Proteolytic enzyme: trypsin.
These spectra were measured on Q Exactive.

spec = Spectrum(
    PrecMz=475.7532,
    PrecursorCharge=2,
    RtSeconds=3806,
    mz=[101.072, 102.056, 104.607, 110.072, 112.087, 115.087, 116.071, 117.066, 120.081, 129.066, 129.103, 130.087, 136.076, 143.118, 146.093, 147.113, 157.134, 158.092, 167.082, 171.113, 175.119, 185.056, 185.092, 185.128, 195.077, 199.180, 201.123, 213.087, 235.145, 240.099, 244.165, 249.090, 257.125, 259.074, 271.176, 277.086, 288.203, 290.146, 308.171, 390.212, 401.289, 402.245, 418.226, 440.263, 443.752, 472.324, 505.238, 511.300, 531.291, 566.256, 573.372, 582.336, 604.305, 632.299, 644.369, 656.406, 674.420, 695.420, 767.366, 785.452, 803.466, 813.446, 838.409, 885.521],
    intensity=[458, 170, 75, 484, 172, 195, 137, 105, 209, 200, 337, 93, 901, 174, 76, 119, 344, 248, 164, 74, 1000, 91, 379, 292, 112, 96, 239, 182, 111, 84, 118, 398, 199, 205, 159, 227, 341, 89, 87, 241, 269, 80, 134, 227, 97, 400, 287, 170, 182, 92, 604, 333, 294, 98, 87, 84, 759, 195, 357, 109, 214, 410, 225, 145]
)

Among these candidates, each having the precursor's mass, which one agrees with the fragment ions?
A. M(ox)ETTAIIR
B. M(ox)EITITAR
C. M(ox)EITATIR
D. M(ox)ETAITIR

Option A, M(ox)ETTAIIR.

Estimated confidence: very high
Annotated peaks:
| m/z | ion |
|---|---|
| 102.056 | immonium E |
| 112.087 | immonium R-NH3 |
| 158.092 | y1-NH3 |
| 175.119 | y1 |
| 213.087 | b2-CH4SO |
| 249.090 | a2 |
| 259.074 | b2-H2O |
| 271.176 | y2-NH3 |
| 277.086 | b2 |
| 288.203 | y2 |
| 401.289 | y3 |
| 443.752 | parent-CH4SO++ |
| 472.324 | y4 |
| 573.372 | y5 |
| 656.406 | y6-H2O |
| 674.420 | y6 |
| 785.452 | y7-H2O |
| 803.466 | y7 |
Likely interfering peptide: GSSSSHGALLEQVR, charge 3, m/z 476.58; its peaks: y3 402.245, y4 531.291, y5 644.369, y8 885.521